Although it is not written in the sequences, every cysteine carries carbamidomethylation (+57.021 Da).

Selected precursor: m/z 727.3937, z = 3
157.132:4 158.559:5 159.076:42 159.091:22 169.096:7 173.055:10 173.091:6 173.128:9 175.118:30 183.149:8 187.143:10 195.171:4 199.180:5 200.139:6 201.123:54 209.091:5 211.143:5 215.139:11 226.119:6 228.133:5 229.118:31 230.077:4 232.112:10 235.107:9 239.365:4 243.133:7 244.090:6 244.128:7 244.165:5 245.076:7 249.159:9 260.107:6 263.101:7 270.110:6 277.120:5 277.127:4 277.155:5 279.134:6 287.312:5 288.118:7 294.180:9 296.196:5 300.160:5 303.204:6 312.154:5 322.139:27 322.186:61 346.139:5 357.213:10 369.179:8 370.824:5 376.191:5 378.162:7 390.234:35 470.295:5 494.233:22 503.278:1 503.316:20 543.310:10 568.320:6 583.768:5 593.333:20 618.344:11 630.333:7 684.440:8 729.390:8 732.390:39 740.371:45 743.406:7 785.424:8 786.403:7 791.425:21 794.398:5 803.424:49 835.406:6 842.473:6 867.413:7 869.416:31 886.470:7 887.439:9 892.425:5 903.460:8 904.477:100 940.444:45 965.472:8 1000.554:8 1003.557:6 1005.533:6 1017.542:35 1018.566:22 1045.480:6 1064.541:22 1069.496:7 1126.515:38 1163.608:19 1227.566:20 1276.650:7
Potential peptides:
#1 SAYLDKLLCVLTANDLSGVK, 99%
Calculated monoisotopic mass: 2179.1559 Da | Precursor mass error: +1.6 ppm | Share of listed intensity explained: 38% | Cleavages seen: 13 of 19 | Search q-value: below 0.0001 | Protein match: CRAL-TRIO domain-containing protein (PTTT1_LOCUS30838, A0A8J9X4X9) | Species: Phaeodactylum tricornutum | Precursor neutral mass: 2179.159 Da | Residues whose order the peaks leave open: S1-A2, L4-L7, G18-K20
Peaks accounted for:
- b2, 159.08
- SGV-18 internal, 226.12
- SGV internal, 244.13
- y3, 303.20
- b3, 322.14
- LDK internal, 357.21
- y4, 390.23
- LDKL internal, 470.30
- y5, 503.32
- y6, 618.34
- b11-17^2, 630.33
- y7, 732.39
- y14-17^2, 743.41
- y8-18, 785.42
- y8-17, 786.40
- b7, 791.43
- y8, 803.42
- y9-18, 886.47
- y9-17, 887.44
- y9, 904.48
- y10, 1017.54
- b9, 1064.54
- b10, 1163.61
- y12, 1276.65

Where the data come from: The sample comes from Phaeodactylum tricornutum. Sample details: material: cells. The protein sample was treated with trypsin for digestion. Spectrometer: Q Exactive Plus.